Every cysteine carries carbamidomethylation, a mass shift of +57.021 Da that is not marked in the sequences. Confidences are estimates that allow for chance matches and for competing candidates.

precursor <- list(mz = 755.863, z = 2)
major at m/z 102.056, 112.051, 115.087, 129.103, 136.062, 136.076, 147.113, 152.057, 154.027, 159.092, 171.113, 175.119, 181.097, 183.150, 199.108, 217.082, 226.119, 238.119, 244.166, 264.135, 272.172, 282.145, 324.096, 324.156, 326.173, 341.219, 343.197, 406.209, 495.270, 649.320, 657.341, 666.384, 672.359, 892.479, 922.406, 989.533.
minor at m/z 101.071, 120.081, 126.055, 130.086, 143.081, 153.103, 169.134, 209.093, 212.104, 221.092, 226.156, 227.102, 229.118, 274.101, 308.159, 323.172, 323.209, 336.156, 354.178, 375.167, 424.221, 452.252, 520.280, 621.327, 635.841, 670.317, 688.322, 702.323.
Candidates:
  AAT[Phospho]PTPPEPVEPPK | 0.98
Modified residues: phosphorylation on T3; Matched intensity: 62%; Protein's organism: Neurospora crassa; Observed mass: 1509.711 Da
Explained peaks: 102.056 [immonium E]; 115.087 [a2]; 129.103 [y1-H2O]; 130.086 [y1-NH3]; 143.081 [b2]; 147.113 [y1]; 171.113 [int(PT-CO)]; 181.097 [int(PT-H2O)]; 199.108 [int(PT)]; 209.093 [int(PE-H2O)]; 226.119 [b3-H3PO4]; 226.156 [y2-H2O]; 227.102 [int(PE)]; 229.118 [int(VE)]; 244.166 [y2]; 308.159 [int(EPV-H2O)]; 323.172 [b4-H3PO4]; 323.209 [y3-H2O]; 324.096 [b3]; 324.156 [int(PPE)]; 326.173 [int(EPV)]; 341.219 [y3]; 424.221 [b5-H3PO4]; 452.252 [y4-H2O]; 495.270 [y9^2]; 520.280 [int(PPEPV)]; 635.841 [y12-H3PO4^2]; 649.320 [int(PPEPVE)]; 666.384 [y6]; 892.479 [y8]; 989.533 [y9]

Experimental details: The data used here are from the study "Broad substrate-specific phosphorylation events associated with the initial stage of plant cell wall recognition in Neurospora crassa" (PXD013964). The biological source of the sample is Neurospora crassa. Digestion was done with trypsin. Measured on Q Exactive.